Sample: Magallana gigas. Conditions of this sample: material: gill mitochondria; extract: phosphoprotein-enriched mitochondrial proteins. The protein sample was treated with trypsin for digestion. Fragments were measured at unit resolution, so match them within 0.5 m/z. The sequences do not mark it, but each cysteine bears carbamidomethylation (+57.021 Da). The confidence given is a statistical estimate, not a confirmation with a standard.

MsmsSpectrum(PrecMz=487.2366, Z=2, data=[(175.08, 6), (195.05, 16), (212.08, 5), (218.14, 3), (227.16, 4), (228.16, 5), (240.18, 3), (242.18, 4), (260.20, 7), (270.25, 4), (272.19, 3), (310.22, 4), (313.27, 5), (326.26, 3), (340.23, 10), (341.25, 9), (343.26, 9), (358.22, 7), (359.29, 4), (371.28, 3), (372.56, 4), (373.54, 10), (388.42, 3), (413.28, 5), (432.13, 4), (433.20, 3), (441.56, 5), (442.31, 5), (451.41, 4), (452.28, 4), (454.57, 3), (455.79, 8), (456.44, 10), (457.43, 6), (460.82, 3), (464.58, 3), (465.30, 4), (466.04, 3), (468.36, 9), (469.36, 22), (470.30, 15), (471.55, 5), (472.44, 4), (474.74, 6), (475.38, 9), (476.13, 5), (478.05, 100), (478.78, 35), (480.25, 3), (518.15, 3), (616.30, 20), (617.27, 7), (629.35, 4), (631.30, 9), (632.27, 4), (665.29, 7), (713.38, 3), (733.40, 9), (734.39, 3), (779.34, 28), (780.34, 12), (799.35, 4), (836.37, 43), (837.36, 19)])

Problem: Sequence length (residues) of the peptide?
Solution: Peptide length = 8 residues.

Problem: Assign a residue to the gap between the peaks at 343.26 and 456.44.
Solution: Gap of 113.18 observed, consistent with residue mass 113.08 for leucine or isoleucine (L/I).

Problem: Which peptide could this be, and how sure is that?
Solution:
1) HGYCLPAR (confidence 99%)

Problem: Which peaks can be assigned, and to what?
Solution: 175.08: y1 | 195.05: b2 | 228.16: y2-H2O | 340.23: b3-H2O | 343.26: y3 | 358.22: b3 | 456.44: y4 | 478.05: prec-H2O++ | 518.15: b4 | 616.30: y5 | 617.27: y5 13C | 631.30: b5 | 632.27: b5 13C | 779.34: y6 | 780.34: y6 13C | 799.35: b7 | 836.37: y7 | 837.36: y7 13C